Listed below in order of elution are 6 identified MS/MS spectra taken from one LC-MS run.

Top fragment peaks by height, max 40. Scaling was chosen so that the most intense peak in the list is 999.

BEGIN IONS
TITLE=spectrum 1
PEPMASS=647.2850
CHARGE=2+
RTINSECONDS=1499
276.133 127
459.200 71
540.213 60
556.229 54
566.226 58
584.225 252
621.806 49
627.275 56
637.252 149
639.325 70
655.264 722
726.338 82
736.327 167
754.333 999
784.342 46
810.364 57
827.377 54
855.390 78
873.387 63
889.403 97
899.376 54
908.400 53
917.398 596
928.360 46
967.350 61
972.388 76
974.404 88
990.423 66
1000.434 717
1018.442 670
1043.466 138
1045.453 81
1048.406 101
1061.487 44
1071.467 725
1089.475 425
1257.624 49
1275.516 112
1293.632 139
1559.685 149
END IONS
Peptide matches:
1. SEEHTAVYTAW, 99%
Assignments:
mz,ion
276.13,y2
584.23,b5
655.26,b6
754.33,b7
917.40,b8
459.20,b8(2+)
1018.44,b9
1089.48,b10
566.23,b5-H2O
637.25,b6-H2O
736.33,b7-H2O
899.38,b8-H2O
1000.43,b9-H2O
1071.47,b10-H2O
556.23,a5
627.28,a6
726.34,a7
889.40,a8
1061.49,a10

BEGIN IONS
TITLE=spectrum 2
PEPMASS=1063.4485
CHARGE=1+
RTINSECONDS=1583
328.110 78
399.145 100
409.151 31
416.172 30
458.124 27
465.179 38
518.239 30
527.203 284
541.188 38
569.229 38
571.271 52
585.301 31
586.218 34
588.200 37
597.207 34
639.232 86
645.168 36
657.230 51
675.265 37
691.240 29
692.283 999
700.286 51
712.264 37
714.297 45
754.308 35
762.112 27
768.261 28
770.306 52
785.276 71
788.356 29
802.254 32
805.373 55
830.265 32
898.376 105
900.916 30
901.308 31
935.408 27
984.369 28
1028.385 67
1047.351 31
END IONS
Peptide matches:
1. EEIPDDAQF, 99%
Assignments:
mz,ion
692.28,y6
805.37,y7
770.31,b7
898.38,b8
675.27,y6-NH3
788.36,y7-NH3
328.11,internal PDD
399.15,internal PDDA
527.20,internal PDDAQ

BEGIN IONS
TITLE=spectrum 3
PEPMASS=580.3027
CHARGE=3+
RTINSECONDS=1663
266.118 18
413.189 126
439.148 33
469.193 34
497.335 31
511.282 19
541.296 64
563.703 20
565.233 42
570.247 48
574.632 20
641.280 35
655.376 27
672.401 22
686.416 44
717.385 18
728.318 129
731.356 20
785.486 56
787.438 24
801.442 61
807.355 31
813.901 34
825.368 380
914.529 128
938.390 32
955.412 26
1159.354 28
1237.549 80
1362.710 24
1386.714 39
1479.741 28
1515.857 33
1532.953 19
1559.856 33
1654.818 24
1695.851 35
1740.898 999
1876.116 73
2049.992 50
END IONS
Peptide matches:
1. IFIKPSVEPSAGHDEL, 90%
Assignments:
mz,ion
570.25,y5
641.28,y6
728.32,y7
825.37,y8
413.19,y8(2+)
1237.55,y12
686.42,b6
785.49,b7
914.53,b8
807.36,y8-H2O
541.30,b10-NH3(2+)
731.36,b14-NH3(2+)
574.63,precursor-NH3(3+)
266.12,internal AGH
439.15,internal GHDE
565.23,internal PSAGHD

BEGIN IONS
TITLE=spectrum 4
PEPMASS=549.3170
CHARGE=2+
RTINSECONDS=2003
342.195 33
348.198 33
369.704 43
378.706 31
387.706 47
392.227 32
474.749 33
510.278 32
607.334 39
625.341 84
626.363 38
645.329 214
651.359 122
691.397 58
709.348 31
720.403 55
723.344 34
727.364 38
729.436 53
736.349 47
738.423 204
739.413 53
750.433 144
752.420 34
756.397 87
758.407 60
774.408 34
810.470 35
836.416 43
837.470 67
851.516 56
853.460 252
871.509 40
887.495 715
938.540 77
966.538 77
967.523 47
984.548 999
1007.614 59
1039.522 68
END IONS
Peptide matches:
1. IPHVKYLDL, 99%
Assignments:
mz,ion
651.36,y5
750.43,y6
887.50,y7
984.55,y8
348.20,b3
738.42,b6
369.70,b6(2+)
851.52,b7
966.54,b8
342.20,y3-H2O
967.52,y8-NH3
720.40,b6-H2O
474.75,b8-H2O(2+)
938.54,a8
625.34,internal PHVKY

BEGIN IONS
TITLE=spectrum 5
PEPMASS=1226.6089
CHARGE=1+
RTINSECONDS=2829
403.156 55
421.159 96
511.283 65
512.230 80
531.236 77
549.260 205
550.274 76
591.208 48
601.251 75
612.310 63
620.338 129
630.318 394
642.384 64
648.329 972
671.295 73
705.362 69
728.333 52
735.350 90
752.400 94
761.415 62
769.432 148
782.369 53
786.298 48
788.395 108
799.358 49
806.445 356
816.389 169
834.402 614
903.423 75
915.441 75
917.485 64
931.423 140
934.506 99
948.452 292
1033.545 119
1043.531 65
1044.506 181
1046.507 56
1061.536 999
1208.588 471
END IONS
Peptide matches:
1. EYQKVWNLF, 99%
Assignments:
mz,ion
806.45,y6
934.51,y7
421.16,b3
549.26,b4
648.33,b5
834.40,b6
948.45,b7
1061.54,b8
917.49,y7-NH3
630.32,b5-H2O
816.39,b6-H2O
931.42,b7-NH3
1043.53,b8-H2O
1044.51,b8-NH3
620.34,a5
1033.55,a8
1208.59,precursor-H2O

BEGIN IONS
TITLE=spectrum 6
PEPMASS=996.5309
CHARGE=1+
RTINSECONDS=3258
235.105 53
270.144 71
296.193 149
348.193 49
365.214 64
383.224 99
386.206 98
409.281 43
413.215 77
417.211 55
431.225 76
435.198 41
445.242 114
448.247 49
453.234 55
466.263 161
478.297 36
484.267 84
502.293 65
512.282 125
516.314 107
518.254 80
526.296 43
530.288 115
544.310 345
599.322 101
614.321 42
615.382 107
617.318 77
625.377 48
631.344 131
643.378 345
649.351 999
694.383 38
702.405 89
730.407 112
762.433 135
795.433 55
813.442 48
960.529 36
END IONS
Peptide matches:
1. SFLPVVSTF, 99%
Assignments:
mz,ion
453.23,y4
649.35,y6
762.43,y7
235.11,b2
348.19,b3
445.24,b4
544.31,b5
643.38,b6
730.41,b7
631.34,y6-H2O
526.30,b5-H2O
625.38,b6-H2O
813.44,b8-H2O
516.31,a5
615.38,a6
702.41,a7
296.19,internal PVV
383.22,internal PVVS
409.28,internal LPVV
484.27,internal PVVST

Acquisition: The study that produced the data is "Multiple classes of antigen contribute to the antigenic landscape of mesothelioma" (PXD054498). Organism of origin: Homo sapiens. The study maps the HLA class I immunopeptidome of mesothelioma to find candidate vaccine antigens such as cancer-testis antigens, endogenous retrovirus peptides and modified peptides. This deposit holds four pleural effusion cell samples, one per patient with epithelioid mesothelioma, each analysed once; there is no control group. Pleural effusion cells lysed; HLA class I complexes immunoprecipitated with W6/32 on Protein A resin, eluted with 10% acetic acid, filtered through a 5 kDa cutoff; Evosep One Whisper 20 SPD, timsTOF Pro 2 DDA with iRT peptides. Sample details: material: pleural effusion cells; clinical group: epithelioid malignant pleural mesothelioma; extract: HLA class I peptides (W6/32 immunoprecipitation). No protease step here; the peptides were measured undigested. Spectrometer: Bruker Daltonics timsTOF series.